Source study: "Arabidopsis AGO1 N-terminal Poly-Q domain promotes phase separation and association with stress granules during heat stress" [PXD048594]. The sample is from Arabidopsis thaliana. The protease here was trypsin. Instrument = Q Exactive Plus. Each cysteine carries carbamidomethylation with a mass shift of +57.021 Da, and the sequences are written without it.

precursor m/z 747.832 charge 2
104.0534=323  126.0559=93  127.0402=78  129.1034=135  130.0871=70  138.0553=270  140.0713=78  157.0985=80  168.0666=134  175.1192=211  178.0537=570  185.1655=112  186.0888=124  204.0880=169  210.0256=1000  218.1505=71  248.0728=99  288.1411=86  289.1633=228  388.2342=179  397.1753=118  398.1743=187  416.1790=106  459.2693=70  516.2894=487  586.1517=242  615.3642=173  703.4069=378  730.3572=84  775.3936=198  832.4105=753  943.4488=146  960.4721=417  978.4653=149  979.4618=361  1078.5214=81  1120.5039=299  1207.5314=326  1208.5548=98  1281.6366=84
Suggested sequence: VGMSCQGCVGAVNR (almost certain)
Modified residues: only the fixed ones
Elemental formula: C57H99N21O20S3
Calculated mass: 1493.6537 Da
Backbone bonds with an ion: 12 of 13
Precursor neutral mass: 1493.649 Da
Peak labels:
104.0534=323(M immonium)  126.0559=93(n/a)  127.0402=78(n/a)  129.1034=135(a2)  130.0871=70(n/a)  138.0553=270(n/a)  140.0713=78(n/a)  157.0985=80(b2)  168.0666=134(n/a)  175.1192=211(y1)  178.0537=570(n/a)  185.1655=112(n/a)  186.0888=124(int QG)  204.0880=169(n/a)  210.0256=1000(n/a)  218.1505=71(n/a)  248.0728=99(int SC)  288.1411=86(b3)  289.1633=228(y2)  388.2342=179(y3)  397.1753=118(n/a)  398.1743=187(n/a)  416.1790=106(n/a)  459.2693=70(y4)  516.2894=487(y5)  586.1517=242(n/a)  615.3642=173(y6)  703.4069=378(n/a)  730.3572=84(n/a)  775.3936=198(y7)  832.4105=753(y8)  943.4488=146(y9-NH3)  960.4721=417(y9)  978.4653=149(n/a)  979.4618=361(n/a)  1078.5214=81(n/a)  1120.5039=299(y10)  1207.5314=326(y11)  1208.5548=98(n/a)  1281.6366=84(n/a)